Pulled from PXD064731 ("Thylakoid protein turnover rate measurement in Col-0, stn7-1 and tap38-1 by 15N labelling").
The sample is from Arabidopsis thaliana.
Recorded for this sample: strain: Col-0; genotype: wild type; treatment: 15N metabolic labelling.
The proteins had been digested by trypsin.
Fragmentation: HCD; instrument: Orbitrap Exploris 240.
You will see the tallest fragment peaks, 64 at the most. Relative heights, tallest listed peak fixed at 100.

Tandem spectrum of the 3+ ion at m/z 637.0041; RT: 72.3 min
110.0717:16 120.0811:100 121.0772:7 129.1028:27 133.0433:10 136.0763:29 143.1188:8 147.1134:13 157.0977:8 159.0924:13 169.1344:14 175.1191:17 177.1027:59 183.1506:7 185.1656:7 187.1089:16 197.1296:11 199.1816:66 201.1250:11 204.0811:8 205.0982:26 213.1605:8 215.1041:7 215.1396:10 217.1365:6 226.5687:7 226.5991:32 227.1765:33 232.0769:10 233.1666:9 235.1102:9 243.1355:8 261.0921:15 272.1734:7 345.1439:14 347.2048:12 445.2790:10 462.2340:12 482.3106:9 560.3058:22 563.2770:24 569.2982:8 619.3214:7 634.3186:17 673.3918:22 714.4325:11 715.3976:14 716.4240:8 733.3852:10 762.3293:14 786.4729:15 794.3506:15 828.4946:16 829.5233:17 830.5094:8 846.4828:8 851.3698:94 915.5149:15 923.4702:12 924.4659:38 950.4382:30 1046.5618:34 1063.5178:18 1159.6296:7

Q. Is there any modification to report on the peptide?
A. Yes, this peptide has carbamidomethylation on C13.

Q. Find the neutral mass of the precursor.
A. It comes to 1907.990 Da, via (m/z − 1.00728) × 3.

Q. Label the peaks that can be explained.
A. [(120.0811, "imm F"), (133.0433, "imm C(cam)"), (175.1191, "y1+"), (177.1027, "a2+"), (205.0982, "b2+"), (347.2048, "y3+"), (462.2340, "y4+"), (563.2770, "y5+"), (634.3186, "y6+"), (733.3852, "b8+"), (794.3506, "y7+"), (846.4828, "b9+"), (851.3698, "y8+"), (950.4382, "y9+"), (1063.5178, "y10+")]

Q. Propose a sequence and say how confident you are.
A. GFAGTSVLILVGC[Carbamidomethyl]ATDTAR
How sure: secure

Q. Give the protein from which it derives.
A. Preprotein translocase subunit SCY1, chloroplastic (SCY1, Q38885), residues 509 to 527; the same sequence is also encoded elsewhere (other genes: 2).

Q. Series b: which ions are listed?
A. b2, b8 and b9.